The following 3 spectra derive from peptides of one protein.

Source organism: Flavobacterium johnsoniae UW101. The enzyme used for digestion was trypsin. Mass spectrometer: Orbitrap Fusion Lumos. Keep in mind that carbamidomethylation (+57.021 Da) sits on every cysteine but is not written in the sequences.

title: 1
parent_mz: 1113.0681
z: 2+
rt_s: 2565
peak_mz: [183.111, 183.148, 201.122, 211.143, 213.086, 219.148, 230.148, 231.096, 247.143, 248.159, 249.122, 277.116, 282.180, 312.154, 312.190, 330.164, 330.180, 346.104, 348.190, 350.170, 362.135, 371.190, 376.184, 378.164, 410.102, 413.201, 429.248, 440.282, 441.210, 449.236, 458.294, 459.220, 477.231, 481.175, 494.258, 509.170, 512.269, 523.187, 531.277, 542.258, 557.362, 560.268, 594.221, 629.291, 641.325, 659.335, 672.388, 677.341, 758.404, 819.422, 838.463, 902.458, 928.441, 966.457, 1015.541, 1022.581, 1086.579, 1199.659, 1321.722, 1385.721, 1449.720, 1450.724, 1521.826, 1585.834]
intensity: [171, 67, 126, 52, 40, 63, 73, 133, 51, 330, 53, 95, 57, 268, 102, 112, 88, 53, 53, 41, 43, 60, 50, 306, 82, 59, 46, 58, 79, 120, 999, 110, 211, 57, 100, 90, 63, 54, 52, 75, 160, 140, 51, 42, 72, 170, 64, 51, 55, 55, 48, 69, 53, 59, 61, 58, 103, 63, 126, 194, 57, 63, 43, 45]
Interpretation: VTEFVTVGEIAIM[Oxidation]M[Oxidation]DVPITK
Reliability: confident, 99%
Other candidates: none
Identified fragments: 183.111 [b2-H2O], 183.148 [internal-PI-CO], 201.122 [b2], 211.143 [internal-PI], 213.086 [internal-TE-H2O], 219.148 [internal-FV-CO], 230.148 [y2-H2O], 231.096 [internal-TE], 247.143 [internal-FV], 248.159 [y2], 249.122 [internal-EF-CO], 277.116 [internal-EF], 312.154 [b3-H2O], 312.190 [internal-PIT], 330.164 [b3], 330.180 [internal-FVT-H2O], 348.190 [internal-FVT], 362.135 [internal-M[Oxidation]DV], 371.190 [internal-GEIA], 376.184 [internal-EFV], 378.164 [internal-TEF], 410.102 [internal-M[Oxidation]M[Oxidation]D], 440.282 [y4-H2O], 449.236 [a4], 458.294 [y4], 459.220 [b4-H2O], 477.231 [b4], 509.170 [internal-M[Oxidation]M[Oxidation]DV], 523.187 [internal-IM[Oxidation]M[Oxidation]D], 557.362 [y5], 659.335 [b6-H2O], 672.388 [y6], 677.341 [b6], 758.404 [b7-H2O], 819.422 [y7], 902.458 [y8-CH4SO], 966.457 [y8], 1015.541 [y9-CH4SO], 1086.579 [y10-CH4SO], 1199.659 [y11-CH4SO], 1385.721 [y13-CH4SO], 1449.720 [y13], 1450.724 [y13 isotope], 1585.834 [y15-CH4SO]

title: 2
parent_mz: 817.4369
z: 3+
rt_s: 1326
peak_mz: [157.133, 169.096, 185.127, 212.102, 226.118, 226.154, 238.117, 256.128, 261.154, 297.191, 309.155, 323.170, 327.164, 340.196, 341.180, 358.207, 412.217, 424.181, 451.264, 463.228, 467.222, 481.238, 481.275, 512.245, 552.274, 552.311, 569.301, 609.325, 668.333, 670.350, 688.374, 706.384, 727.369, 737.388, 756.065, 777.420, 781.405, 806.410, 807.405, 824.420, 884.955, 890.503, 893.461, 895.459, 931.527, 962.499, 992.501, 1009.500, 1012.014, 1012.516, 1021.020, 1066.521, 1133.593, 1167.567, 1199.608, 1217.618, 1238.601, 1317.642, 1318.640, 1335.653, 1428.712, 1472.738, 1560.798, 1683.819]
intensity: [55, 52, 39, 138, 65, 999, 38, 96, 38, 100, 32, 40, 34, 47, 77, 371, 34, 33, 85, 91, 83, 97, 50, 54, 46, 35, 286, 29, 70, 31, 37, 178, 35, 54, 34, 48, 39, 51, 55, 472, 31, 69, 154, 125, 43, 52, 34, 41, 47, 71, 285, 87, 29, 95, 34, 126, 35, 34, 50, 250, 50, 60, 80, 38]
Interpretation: IAPKPGTPGAPKPATGNAPGTPNPNK
Reliability: confident, 99%
Other candidates: none
Identified fragments: 157.133 [a2], 169.096 [internal-AP], 185.127 [b2], 212.102 [internal-PN], 226.118 [internal-PGA], 226.154 [internal-PK], 238.117 [internal-PGT-H2O], 256.128 [internal-PGT], 261.154 [y2], 297.191 [internal-APK], 309.155 [internal-PNP], 323.170 [internal-PGAP], 327.164 [y6-NH3^2+], 340.196 [y3-H2O], 341.180 [y3-NH3], 358.207 [y3], 451.264 [internal-PGAPK], 467.222 [internal-PGTPN], 481.238 [internal-PGTPGA], 481.275 [internal-PKPGT], 512.245 [internal-PATGNA], 552.274 [y5-NH3], 552.311 [internal-PKPATG], 569.301 [y5], 668.333 [y14^2+], 670.350 [y6], 727.369 [y7], 756.065 [y24^3+], 806.410 [y8-H2O], 824.420 [y8], 884.955 [y19-NH3^2+], 890.503 [b10], 893.461 [y19^2+], 895.459 [y9], 1009.500 [y10], 1012.014 [y22-H2O^2+], 1012.516 [y22-NH3^2+], 1021.020 [y22^2+], 1066.521 [y11], 1133.593 [y24^2+], 1167.567 [y12], 1238.601 [y13], 1317.642 [y14-H2O], 1318.640 [y14-NH3], 1335.653 [y14], 1560.798 [y16]

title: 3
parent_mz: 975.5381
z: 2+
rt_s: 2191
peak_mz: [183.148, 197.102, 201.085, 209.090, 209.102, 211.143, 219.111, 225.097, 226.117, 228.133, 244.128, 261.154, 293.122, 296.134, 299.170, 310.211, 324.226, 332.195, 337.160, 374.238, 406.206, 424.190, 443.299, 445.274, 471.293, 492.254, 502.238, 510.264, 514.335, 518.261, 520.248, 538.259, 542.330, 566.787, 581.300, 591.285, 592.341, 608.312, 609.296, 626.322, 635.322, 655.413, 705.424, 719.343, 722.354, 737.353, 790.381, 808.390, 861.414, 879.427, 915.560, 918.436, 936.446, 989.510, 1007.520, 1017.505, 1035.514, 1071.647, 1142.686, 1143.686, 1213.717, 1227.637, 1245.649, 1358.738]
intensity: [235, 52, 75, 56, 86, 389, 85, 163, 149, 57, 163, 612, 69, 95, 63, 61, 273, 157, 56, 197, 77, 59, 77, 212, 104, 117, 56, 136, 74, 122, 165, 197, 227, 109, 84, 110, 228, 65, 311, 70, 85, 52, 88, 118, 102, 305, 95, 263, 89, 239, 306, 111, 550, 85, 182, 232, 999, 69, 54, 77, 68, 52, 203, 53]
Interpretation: EAISHAQAAGVPIIFAINK
Reliability: confident, 99%
Other candidates: none
Identified fragments: 183.148 [internal-PI-CO], 197.102 [internal-SH-CO], 201.085 [b2], 209.102 [internal-HA], 211.143 [internal-PI], 219.111 [internal-FA], 225.097 [internal-SH], 228.133 [internal-IN], 244.128 [y2-NH3], 261.154 [y2], 296.134 [internal-SHA], 299.170 [internal-AIN], 310.211 [internal-VPI], 324.226 [internal-PII], 332.195 [internal-IFA], 337.160 [internal-HAQ], 374.238 [y3], 424.190 [internal-SHAQ], 445.274 [y4], 471.293 [internal-PIIF], 510.264 [a5], 518.261 [b11^2+], 520.248 [b5-H2O], 538.259 [b5], 542.330 [internal-PIIFA], 566.787 [b12^2+], 581.300 [a6], 591.285 [b6-H2O], 592.341 [y5], 609.296 [b6], 655.413 [internal-PIIFAI], 705.424 [y6], 719.343 [b7-H2O], 737.353 [b7], 790.381 [b8-H2O], 808.390 [b8], 861.414 [b9-H2O], 879.427 [b9], 915.560 [y8], 918.436 [b10-H2O], 936.446 [b10], 1007.520 [a11], 1017.505 [b11-H2O], 1035.514 [b11], 1071.647 [y10], 1142.686 [y11], 1213.717 [y12], 1227.637 [b13-H2O], 1245.649 [b13], 1358.738 [b14]

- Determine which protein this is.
  Translation initiation factor IF-2 (infB, A5FJF9).

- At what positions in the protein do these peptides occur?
  IAPKPGTPGAPKPATGNAPGTPNPNK (264-289), VTEFVTVGEIAIMMDVPITK (378-397), EAISHAQAAGVPIIFAINK (547-565).

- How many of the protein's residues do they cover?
  Coverage = 65/956 residues = 7%.